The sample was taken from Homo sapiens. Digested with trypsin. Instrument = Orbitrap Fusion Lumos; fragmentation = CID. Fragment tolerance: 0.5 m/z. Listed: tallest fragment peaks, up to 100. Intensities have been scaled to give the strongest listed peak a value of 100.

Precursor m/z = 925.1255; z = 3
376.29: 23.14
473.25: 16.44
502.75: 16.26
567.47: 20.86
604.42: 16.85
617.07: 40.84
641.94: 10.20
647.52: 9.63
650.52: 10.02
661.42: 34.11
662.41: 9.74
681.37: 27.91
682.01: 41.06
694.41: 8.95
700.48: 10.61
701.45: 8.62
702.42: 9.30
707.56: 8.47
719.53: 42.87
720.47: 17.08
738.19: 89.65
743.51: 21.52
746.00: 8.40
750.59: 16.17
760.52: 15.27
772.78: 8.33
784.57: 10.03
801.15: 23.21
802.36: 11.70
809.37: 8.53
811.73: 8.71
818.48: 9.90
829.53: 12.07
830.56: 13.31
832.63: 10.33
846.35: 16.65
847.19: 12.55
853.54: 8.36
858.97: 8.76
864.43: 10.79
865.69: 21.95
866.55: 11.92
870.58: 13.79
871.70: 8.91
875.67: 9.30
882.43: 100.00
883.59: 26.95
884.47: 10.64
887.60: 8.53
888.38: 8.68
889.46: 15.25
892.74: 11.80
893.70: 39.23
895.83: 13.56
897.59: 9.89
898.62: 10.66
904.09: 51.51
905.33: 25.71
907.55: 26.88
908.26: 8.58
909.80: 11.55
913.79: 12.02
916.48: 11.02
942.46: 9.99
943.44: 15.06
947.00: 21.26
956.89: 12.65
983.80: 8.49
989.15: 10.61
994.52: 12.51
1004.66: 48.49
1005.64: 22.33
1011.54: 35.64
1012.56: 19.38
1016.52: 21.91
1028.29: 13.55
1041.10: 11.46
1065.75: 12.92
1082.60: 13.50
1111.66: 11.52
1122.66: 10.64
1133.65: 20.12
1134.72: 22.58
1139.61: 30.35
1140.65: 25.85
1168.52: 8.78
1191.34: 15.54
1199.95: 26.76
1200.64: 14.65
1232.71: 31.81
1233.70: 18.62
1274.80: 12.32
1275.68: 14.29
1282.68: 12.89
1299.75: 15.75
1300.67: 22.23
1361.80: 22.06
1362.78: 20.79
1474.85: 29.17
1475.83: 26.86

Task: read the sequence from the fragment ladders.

A neutral mass of 2772.355 Da follows from the precursor at m/z 925.1255 with charge 3+.

y series, read from the C-terminus, starting from water plus a proton (19.018):
y1 376.29: +357.27 = K(+229.16)
y3 604.42: +228.13 = a mass that would fit D + L/I, or E + V, or M + P, or N + N
y4 719.53: +115.11 = D
y5 882.43: +162.90 = Y
y6 1011.54: +129.11 = E
y7 1082.60: +71.06 = A
y8 1139.61: +57.01 = G
y9 1299.75: +160.14 = C(+57.02)
Whole peptide (MH+) minus the last y ion: 1473.61 = a gap that this step does not resolve

Stepping through the b ions from the N-terminus, beginning from a proton (1.007):
b ion 661.42: +660.41 = a gap that this step does not resolve
b ion 1004.66: +343.24 = a gap that this step does not resolve
b ion 1133.65: +128.99 = E
b ion 1232.71: +99.06 = V
b ion 1361.80: +129.09 = E
b ion 1474.85: +113.05 = L/I

That gives <660.41><343.24>EVELC(+57.02)GAEYD<228.13>K(+229.16); these steps do not settle the rest. Leu and Ile weigh the same, so both are written L.

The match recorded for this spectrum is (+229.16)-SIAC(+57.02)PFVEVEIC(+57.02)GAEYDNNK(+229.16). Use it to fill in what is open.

660.41: (+229.16)-SIAC(+57.02), 660.347 by calculation
343.24: PFV, 343.190 by calculation
228.13: NN, 228.086 by calculation
The whole peptide comes to 2772.350 Da, against 2772.355 measured.

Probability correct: 99%
Annotation: 376.29 (y1); 604.42 (y3); 617.07 (b9++); 650.52 (y9++); 661.42 (b4); 662.41 (b4 iso1); 681.37 (b10++); 702.42 (y4-NH3); 719.53 (y4); 720.47 (y4 iso1); 738.19 (b11++); 882.43 (y5); 883.59 (y5 iso1); 994.52 (y6-NH3); 1004.66 (b7); 1005.64 (b7 iso1); 1011.54 (y6); 1012.56 (y6 iso1); 1028.29 (b16++); 1082.60 (y7); 1133.65 (b8); 1139.61 (y8); 1140.65 (y8 iso1); 1232.71 (b9); 1233.70 (b9 iso1); 1299.75 (y9); 1361.80 (b10); 1362.78 (b10 iso1); 1474.85 (b11); 1475.83 (b11 iso1)